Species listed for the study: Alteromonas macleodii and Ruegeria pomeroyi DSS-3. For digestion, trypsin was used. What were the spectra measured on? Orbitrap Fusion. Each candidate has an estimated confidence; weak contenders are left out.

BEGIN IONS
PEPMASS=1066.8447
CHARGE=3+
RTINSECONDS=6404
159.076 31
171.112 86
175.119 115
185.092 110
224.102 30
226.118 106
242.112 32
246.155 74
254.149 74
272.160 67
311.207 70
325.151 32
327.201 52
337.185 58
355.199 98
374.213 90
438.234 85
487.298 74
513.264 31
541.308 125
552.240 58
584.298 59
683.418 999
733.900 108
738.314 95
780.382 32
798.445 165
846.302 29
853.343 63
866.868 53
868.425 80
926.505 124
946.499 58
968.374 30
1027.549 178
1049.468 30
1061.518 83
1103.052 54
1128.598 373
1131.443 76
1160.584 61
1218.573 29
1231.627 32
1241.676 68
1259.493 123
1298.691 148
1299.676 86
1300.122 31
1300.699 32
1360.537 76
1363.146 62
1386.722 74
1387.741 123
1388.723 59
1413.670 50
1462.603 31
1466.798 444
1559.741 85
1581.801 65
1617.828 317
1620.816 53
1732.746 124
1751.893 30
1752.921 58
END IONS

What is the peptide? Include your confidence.
#1 LGTTTGAYDDWHEGLDPAGITTQDPVLQAR 99%

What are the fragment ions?
159.08	int(GT)
171.11	b2
175.12	y1
226.12	int(PAG)
246.16	y2
254.15	b3-H2O
272.16	b3
355.20	b4-H2O
374.21	y3
487.30	y4
513.26	b6-H2O
584.30	b7-H2O
683.42	y6
733.90	y14^2+
798.45	y7
866.87	b16^2+
926.51	y8
1027.55	y9
1128.60	y10
1241.68	y11
1298.69	y12
1363.15	y25^2+
1413.67	y26^2+
1466.80	y14
1732.75	b16

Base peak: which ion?
You are looking at y6 at m/z 683.418, which corresponds to the last 6 residues (PVLQAR), charge 1+.

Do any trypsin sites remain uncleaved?
The peptide contains none.

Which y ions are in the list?
y1, y2, y3, y4, y6, y7, y8, y9, y10, y11, y12, y14, y25 and y26.

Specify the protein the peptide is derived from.
Glutamate synthase family protein (SPO1574, Q5LT40, Ruegeria pomeroyi), residues 351 to 380.